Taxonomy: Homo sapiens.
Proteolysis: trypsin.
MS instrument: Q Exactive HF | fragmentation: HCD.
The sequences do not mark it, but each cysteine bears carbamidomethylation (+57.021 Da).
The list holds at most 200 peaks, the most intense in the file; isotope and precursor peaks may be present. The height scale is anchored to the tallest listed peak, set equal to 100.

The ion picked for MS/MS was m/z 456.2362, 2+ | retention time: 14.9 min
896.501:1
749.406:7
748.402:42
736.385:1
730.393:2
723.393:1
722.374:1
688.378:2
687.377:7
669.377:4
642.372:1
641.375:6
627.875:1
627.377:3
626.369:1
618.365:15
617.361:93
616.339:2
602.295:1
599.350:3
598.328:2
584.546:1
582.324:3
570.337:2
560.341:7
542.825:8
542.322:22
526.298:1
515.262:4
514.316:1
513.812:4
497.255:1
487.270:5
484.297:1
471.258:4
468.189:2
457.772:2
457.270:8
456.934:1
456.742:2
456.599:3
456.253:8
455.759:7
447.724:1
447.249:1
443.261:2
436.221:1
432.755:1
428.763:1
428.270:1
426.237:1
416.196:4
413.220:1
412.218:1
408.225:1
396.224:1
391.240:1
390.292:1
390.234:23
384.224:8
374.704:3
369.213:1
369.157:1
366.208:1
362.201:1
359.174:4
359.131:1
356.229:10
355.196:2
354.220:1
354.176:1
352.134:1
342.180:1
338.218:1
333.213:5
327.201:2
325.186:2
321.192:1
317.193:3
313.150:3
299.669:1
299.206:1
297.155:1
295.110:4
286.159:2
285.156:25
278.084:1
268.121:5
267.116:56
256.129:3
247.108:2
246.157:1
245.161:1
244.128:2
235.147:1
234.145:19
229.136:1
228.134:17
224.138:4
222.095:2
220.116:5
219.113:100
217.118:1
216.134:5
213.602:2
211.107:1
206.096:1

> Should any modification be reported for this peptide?
Yes. Mods: acetylation on K4.

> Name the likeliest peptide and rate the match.
YMGK(+42.01)GVSK (confident)

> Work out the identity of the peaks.
  216.134 y2-H2O
  217.118 y2-NH3
  228.134 int(GK(+42.01))
  229.136 int(GK(+42.01)) isotope
  234.145 y2
  235.147 y2 isotope
  244.128 int(GVS)
  267.116 a2
  268.121 a2 isotope
  285.156 int(GK(+42.01)G)
  286.159 int(GK(+42.01)G) isotope
  295.110 b2
  327.201 int(K(+42.01)GV)
  333.213 y3
  352.134 b3
  359.174 int(MGK(+42.01))
  374.704 y7 2+
  384.224 int(GK(+42.01)GV)
  390.234 y4
  391.240 y4 isotope
  416.196 int(MGK(+42.01)G)
  447.724 parent-NH3 2+
  560.341 y5
  599.350 y6-H2O
  617.361 y6
  618.365 y6 isotope
  730.393 y7-H2O
  748.402 y7
  749.406 y7 isotope

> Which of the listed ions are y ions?
y2, y3, y4, y5, y6 and y7.

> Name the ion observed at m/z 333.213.
m/z 333.213 corresponds to y3, i.e. the last 3 residues (VSK), charge 1+.

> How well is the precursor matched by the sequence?
The theoretical value, m/z 456.2364, yields a relative error of -0.4 ppm.